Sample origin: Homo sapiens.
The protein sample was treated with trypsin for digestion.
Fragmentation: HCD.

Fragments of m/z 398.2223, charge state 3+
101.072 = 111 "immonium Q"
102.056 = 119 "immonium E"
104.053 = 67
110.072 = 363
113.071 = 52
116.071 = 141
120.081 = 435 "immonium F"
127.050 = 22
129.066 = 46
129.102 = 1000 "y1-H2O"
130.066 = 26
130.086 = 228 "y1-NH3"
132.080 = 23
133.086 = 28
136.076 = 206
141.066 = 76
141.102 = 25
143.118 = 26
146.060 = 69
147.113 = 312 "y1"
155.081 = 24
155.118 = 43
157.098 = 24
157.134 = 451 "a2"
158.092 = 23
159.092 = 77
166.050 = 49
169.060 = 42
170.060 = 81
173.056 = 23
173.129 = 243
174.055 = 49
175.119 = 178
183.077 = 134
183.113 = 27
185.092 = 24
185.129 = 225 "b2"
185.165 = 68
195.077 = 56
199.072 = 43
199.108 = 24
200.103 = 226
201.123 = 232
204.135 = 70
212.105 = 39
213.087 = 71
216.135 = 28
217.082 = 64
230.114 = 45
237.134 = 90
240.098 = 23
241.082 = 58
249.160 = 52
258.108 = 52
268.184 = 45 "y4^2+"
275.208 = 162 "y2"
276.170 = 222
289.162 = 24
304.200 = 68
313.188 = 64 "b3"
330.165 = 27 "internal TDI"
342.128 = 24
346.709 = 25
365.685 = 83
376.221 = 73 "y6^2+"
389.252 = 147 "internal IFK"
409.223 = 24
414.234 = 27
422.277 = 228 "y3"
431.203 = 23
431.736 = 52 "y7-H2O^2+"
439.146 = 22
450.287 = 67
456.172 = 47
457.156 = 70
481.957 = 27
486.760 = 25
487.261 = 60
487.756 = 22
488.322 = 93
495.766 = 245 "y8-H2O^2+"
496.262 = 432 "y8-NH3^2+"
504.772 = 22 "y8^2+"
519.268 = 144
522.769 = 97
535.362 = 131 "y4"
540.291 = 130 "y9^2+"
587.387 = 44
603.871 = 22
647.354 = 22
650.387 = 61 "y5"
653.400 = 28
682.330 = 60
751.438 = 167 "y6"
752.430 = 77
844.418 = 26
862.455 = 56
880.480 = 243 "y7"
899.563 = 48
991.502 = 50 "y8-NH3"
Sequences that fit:
- LAQETDIFKK (prob. 0.99)
Precursor mass error: -4.1 ppm
Intensity explained: 51%
Bonds covered: 9 of 9
From protein: 40S small subunit processome assembly factor 1 (FSAF1, Q8NDD1)
Organism: Homo sapiens
Precursor neutral mass: 1191.645 Da
Residues the ladder does not order: none